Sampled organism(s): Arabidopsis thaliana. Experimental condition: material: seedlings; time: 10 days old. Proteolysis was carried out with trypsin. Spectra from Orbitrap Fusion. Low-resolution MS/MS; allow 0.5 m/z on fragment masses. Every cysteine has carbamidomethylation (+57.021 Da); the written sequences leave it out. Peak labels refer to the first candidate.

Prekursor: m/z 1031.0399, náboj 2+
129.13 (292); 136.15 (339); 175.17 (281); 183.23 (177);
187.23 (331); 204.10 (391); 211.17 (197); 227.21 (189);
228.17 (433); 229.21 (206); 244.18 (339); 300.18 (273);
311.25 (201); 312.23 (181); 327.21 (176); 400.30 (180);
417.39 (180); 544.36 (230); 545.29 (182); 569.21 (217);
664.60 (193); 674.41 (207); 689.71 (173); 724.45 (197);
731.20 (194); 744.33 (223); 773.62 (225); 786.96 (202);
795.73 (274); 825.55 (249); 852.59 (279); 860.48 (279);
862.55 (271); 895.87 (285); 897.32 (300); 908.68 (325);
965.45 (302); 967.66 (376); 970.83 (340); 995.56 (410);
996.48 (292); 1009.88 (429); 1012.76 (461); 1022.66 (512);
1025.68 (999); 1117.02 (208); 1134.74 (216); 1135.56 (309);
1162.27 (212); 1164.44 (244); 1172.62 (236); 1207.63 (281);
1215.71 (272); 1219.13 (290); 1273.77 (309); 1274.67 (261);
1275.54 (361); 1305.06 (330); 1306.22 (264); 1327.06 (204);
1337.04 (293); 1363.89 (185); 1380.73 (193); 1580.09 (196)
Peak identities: 175.17 y1 +R, 1025.68 y9, 1172.62 y10 +M(+15.99), 1273.77 y11 +T, 228.17 b2 +VQ, 327.21 b3 +V, 211.17 b2-NH3, 1274.67 y11 M+1
Peptide candidates:
* VQVGVFSATM(+15.99)PPEALEITR: strong, 90%
Calculated mass: 2060.0612 Da
Error: +1.9 ppm
Backbone bonds with an ion: 6 of 18
Neutral mass: 2060.065 Da
Stretches of unproven order: V1-Q2, G4-A8, P11-T18